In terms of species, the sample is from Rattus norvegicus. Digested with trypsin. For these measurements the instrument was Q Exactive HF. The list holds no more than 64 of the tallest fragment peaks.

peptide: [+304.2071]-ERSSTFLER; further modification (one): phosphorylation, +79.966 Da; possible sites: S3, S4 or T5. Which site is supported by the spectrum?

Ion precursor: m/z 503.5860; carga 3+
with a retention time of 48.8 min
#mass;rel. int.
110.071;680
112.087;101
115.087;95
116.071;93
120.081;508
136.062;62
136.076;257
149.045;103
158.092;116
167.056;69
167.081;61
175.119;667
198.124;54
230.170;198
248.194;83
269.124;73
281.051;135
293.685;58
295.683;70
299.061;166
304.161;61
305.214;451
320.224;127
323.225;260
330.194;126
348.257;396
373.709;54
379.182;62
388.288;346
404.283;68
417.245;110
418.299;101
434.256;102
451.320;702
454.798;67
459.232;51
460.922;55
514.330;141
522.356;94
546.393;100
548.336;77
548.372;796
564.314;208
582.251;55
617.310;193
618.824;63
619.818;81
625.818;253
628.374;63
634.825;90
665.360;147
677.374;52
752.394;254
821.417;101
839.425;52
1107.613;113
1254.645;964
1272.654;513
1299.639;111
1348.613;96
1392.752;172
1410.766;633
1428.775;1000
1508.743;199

Site = S3; peptide = [+304.2071]-ERS[+79.9663]STFLER. Ion(s) b3++ at 379.182 and y6 at 752.394: match for S3, no match for S4. A modification at S3 accounts for b3++ at 379.182, y5 at 665.360 and y6 at 752.394, whereas one at T5 does not.

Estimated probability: 99%
Fragment ions:
175.119 y1
120.081 immonium F
305.214 whole tag
752.394 y6
564.314 y4
1508.743 prec
665.360 y5
330.194 b3-H3PO4++
158.092 y1-NH3
1107.613 b7-H3PO4
417.245 y3
434.256 b1
112.087 immonium R-NH3
821.417 y7-H3PO4
295.683 b2++
618.824 b8-H3PO4++
379.182 b3++
304.161 y2
373.709 b4-H3PO4++